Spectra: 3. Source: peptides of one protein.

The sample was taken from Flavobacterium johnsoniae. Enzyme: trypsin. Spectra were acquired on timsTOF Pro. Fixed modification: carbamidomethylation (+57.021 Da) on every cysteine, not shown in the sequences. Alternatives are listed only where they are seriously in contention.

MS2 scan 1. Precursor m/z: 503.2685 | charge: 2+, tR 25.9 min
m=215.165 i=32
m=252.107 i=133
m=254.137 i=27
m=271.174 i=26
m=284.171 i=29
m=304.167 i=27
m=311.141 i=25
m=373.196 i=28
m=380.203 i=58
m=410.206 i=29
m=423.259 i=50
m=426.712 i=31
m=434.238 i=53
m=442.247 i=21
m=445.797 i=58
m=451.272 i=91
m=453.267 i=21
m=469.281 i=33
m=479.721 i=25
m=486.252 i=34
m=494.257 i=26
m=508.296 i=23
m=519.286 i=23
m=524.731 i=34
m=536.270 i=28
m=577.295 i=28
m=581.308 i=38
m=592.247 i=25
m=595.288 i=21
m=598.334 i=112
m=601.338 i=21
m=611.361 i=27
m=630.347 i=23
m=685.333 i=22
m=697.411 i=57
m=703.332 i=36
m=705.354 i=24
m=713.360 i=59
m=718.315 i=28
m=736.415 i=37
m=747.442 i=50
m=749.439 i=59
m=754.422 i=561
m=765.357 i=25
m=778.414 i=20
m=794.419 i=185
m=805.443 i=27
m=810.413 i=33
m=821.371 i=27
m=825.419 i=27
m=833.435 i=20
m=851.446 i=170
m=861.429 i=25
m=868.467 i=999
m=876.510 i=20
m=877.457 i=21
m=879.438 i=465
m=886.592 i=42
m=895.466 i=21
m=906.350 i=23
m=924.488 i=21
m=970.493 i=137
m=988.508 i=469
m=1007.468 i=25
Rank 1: HNGVFYLR (prob. 99%)
Labelled peaks: y3 (451.272); y4 (598.334); y5 (697.411); y6 (754.422); y7 (868.467); b2 (252.107); y2-NH3 (271.174); y3-NH3 (434.238); y4-NH3 (581.308); y7-NH3 (851.446); prec-H2O^2 (494.257); internal-GVF (304.167); internal-FY (311.141); internal-VFY (410.206)

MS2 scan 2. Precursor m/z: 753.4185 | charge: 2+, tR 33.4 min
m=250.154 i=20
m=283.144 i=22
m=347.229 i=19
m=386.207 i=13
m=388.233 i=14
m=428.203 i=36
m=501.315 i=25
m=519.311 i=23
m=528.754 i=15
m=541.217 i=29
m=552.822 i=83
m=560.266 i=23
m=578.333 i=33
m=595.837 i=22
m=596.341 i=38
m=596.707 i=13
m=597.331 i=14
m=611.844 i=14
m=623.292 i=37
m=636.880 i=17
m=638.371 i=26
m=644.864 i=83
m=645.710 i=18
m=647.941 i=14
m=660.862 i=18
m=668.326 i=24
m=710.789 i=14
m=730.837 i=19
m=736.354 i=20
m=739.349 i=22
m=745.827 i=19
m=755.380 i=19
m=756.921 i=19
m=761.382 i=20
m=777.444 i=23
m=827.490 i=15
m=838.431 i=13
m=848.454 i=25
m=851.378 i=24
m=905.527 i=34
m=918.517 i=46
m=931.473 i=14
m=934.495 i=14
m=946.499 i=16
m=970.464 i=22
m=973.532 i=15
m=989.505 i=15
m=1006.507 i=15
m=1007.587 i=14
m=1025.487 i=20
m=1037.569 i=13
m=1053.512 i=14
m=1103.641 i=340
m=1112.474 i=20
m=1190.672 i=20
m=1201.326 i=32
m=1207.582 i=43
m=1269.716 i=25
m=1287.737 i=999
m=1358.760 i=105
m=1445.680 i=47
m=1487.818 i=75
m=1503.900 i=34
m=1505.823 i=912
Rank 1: FAPSPTGPLHIGGVR (prob. 99%)
Labelled peaks: y4 (388.233); y5 (501.315); y6 (638.371); y9 (905.527); y11 (1103.641); y12 (1190.672); y12^2 (595.837); y13 (1287.737); y14 (1358.760); b8 (755.380); y13-H2O (1269.716); prec (1505.823)

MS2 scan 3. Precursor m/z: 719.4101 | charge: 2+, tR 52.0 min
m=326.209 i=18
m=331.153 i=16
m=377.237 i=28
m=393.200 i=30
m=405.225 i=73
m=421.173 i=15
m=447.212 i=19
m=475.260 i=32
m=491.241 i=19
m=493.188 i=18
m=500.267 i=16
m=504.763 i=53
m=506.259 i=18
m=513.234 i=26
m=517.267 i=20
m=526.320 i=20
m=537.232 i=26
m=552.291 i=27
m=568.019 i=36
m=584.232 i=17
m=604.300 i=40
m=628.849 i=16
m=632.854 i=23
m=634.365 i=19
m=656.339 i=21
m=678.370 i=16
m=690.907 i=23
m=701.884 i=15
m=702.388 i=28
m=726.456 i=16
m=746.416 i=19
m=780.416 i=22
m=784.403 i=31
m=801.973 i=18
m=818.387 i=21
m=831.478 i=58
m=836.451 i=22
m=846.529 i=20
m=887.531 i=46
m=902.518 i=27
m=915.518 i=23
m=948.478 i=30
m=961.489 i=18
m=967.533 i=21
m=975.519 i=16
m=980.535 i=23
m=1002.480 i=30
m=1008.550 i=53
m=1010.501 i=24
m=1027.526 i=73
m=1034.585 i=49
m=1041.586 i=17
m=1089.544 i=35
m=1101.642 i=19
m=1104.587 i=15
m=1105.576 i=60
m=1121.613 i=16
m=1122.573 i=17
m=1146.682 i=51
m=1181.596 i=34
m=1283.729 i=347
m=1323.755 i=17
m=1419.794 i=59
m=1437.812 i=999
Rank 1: GPHLFDIVEIIGK (prob. 99%)
Labelled peaks: y10 (1146.682); y11 (1283.729); y12^2 (690.907); b4 (405.225); b5 (552.291); b7 (780.416); b9^2 (504.763); b10 (1121.613); prec (1437.812)

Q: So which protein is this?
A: Glutamate--tRNA ligase (gltX, A5FL73).

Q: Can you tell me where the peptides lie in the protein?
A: FAPSPTGPLHIGGVR (9-23), HNGVFYLR (35-42), GPHLFDIVEIIGK (475-487).

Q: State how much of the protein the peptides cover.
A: They cover 7% of the protein, 36 of its 501 residues.